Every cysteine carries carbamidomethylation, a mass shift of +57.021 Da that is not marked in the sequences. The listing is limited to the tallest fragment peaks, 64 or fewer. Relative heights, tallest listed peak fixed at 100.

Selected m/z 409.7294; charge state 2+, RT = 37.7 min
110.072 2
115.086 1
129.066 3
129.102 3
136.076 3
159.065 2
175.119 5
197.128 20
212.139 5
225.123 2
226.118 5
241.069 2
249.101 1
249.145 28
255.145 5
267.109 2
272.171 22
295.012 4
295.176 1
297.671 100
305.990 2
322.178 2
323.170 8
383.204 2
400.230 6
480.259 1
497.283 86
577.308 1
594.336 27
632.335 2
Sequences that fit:
- [Gln->pyro-Glu]-QIPPQPR	high, 98%
Modified residues: cyclisation to pyroglutamate on the N-terminus
Chemical formula: C37H59N11O10
Bonds covered: 5 of 6
Observed mass: 817.444 Da
Annotated peaks:
| m/z | ion |
|---|---|
| 175.119 | y1 |
| 197.128 | a2 |
| 225.123 | b2 |
| 226.118 | int PQ |
| 249.145 | y4++ |
| 255.145 | y2-NH3 |
| 272.171 | y2 |
| 297.671 | y5++ |
| 322.178 | b3 |
| 323.170 | int PPQ |
| 383.204 | y3-NH3 |
| 400.230 | y3 |
| 480.259 | y4-NH3 |
| 497.283 | y4 |
| 577.308 | y5-NH3 |
| 594.336 | y5 |

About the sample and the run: The sample originates from Homo sapiens. The technique used to fragment the peptides was HCD.